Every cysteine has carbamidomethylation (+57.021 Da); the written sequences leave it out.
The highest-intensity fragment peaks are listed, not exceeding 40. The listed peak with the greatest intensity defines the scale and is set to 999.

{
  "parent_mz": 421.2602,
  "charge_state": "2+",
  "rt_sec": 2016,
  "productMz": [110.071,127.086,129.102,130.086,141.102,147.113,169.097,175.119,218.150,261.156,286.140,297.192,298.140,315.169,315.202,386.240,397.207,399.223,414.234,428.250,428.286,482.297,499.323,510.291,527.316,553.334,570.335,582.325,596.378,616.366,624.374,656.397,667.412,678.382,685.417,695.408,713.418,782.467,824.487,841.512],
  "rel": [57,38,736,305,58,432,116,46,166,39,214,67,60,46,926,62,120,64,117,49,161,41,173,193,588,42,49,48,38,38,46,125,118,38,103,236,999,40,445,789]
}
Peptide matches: {"KGEVLPAK": 0.99}
Mods: none
Formula: C38H68N10O11
Theoretical neutral mass: 840.5069 Da
Error: -1.3 ppm
Bonds covered: 7 of 7
Cleavage: one end was not made by the enzyme
Order not shown by the fragments: none
Ion assignments:
m/z 147.113: y1
m/z 218.150: y2
m/z 315.202: y3
m/z 428.286: y4
m/z 656.397: y6
m/z 713.418: y7
m/z 315.169: b3
m/z 414.234: b4
m/z 527.316: b5
m/z 624.374: b6
m/z 695.408: b7
m/z 129.102: y1-H2O
m/z 130.086: y1-NH3
m/z 297.192: y3-H2O
m/z 169.097: b2-NH3
m/z 298.140: b3-NH3
m/z 397.207: b4-NH3
m/z 510.291: b5-NH3
m/z 678.382: b7-NH3
m/z 386.240: a4
m/z 499.323: a5
m/z 596.378: a6
m/z 667.412: a7
m/z 841.512: p
m/z 286.140: GEV internal
m/z 399.223: GEVL internal

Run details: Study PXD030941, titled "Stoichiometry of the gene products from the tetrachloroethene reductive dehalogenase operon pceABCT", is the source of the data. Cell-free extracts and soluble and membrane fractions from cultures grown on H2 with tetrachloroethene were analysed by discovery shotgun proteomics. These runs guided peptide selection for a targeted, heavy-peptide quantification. Proteins were proteolysed with trypsin. Data acquired on Orbitrap Exploris 480.